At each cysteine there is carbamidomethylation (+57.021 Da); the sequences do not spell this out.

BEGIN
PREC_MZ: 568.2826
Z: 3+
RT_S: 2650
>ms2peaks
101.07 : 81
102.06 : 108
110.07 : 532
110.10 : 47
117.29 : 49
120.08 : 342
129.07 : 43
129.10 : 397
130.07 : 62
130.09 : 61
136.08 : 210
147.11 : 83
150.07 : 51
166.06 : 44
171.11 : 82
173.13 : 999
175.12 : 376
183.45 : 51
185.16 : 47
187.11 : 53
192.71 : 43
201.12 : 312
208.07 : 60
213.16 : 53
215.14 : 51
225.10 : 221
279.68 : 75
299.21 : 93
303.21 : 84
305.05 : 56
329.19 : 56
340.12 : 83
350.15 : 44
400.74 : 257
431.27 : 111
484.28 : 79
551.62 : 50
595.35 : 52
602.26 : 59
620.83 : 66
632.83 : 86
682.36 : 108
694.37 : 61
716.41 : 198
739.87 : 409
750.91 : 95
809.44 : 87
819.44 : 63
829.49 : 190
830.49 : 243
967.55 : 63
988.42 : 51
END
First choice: SHDVYWDIEGAVRR (prob. 0.99)
Modified residues: none; Precursor mass error: +2.1 ppm; Bonds covered: 7 of 13; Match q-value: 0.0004; Species: Homo sapiens; Measured neutral mass: 1701.826 Da; Residues whose order the peaks leave open: S1-H2, W6-D7, I8-E9, G10-R13
Identified fragments: 102.06 (Imm-E) | 110.07 (Imm-H) | 136.08 (Imm-Y) | 175.12 (y1) | 225.10 (b2) | 279.68 (y5++) | 340.12 (b3) | 400.74 (y7++) | 602.26 (b5) | 632.83 (y10++) | 682.36 (y11++) | 739.87 (y12++)

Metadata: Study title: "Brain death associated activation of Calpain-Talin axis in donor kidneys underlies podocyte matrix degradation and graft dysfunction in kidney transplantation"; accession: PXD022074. This sample is of Homo sapiens origin. Biopsies homogenised in RIPA with inhibitors; pools of five per outcome separated by SDS-PAGE, lanes cut into horizontal slices, in-gel reduction, alkylation and trypsin digestion; nano-UHPLC-MS/MS on Q Exactive HF, label-free. Recorded for this sample: run type: fraction series; material: kidney cortex biopsy, pooled; fraction: gel slice 11. Proteolysis was carried out with trypsin. Source instrument: Q Exactive HF.